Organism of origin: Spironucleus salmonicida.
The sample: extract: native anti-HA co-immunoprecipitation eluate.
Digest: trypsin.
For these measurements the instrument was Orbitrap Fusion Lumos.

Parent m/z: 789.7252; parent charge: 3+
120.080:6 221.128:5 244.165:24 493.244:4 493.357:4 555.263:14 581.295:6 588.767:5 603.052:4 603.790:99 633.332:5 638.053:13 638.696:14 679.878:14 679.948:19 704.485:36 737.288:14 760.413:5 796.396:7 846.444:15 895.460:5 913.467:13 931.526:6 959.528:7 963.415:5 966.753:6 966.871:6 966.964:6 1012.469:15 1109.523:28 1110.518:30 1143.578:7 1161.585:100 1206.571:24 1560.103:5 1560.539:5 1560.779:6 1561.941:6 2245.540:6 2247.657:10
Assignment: FTGTRPVSISDPPSEYGNFAPK (confidence 90%)
Mods: none; Calculated mass: 2366.1543 Da; Error: -0.2 ppm; Explained intensity: 65%; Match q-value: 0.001; Organism: Spironucleus salmonicida
Ions assigned:
1161.585	b11+
603.790	y11++
1110.518	y10+ iso1
1109.523	y10+
1206.571	y11+
244.165	y2+
1012.469	y9+
846.444	b8+
555.263	y10++
959.528	b9+
796.396	y7+
1143.578	b11-H2O+
120.080	immonium F
581.295	b11++
931.526	a9+
633.332	y6+
221.128	a2+